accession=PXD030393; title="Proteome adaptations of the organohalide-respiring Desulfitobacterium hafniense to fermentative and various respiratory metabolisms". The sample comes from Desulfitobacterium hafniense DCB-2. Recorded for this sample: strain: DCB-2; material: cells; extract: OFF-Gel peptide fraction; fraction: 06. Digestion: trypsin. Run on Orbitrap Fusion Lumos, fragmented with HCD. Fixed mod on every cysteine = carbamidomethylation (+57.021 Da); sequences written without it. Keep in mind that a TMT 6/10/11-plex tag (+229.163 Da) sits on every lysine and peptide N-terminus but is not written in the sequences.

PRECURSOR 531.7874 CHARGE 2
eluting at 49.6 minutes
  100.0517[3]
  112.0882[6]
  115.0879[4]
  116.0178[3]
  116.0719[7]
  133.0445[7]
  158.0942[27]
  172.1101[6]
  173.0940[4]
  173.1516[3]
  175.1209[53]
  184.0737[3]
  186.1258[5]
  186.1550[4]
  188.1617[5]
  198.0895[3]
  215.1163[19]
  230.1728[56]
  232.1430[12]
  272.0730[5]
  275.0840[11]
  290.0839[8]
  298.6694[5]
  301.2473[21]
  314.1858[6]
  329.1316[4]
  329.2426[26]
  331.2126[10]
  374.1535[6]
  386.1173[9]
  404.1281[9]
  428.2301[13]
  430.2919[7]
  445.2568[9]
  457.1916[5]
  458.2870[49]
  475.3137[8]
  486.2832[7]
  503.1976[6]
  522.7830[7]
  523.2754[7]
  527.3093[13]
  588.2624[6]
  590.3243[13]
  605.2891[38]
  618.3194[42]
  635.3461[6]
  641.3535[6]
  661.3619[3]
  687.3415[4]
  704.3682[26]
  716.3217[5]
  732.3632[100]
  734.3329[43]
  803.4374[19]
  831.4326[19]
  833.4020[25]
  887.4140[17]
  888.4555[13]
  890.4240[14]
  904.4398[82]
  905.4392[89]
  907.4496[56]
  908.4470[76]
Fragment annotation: 175.1209 -> y1+ | 232.1430 -> y2+ | 331.2126 -> y3+ | 445.2568 -> y4+ | 605.2891 -> y5+ | 734.3329 -> y6+ | 329.2426 -> b1+ | 458.2870 -> b2+ | 618.3194 -> b3+ | 732.3632 -> b4+ | 831.4326 -> b5+ | 888.4555 -> b6+ | 158.0942 -> y1-NH3+ | 215.1163 -> y2-NH3+ | 314.1858 -> y3-NH3+ | 428.2301 -> y4-NH3+ | 588.2624 -> y5-NH3+ | 716.3217 -> y6-H2O+ | 301.2473 -> a1+ | 430.2919 -> a2+ | 590.3243 -> a3+ | 704.3682 -> a4+ | 803.4374 -> a5+ | 522.7830 -> precursor-H2O++ | 523.2754 -> precursor-NH3++ | 272.0730 -> internal EC-H2O | 275.0840 -> internal CN | 290.0839 -> internal EC | 374.1535 -> internal CNV | 386.1173 -> internal ECN-H2O | 404.1281 -> internal ECN | 503.1976 -> internal ECNV | 112.0882 -> imm. R-NH3 | 133.0445 -> imm. C(cam) | 230.1728 -> cleaved tag
Peptide call: VECNVGR
Chance of being right: 0.99
Molecular formula: C40[13C]4H76N13[15N]O14S
Calculated mass: 1061.5491 Da
Precursor mass error: +10.5 ppm
Share of listed intensity explained: 60%
Bonds covered: 6 of 6
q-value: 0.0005
From protein: Elongation factor G (fusA, B8G1W3)
Position in protein: 470-476
Residues the ladder does not order: none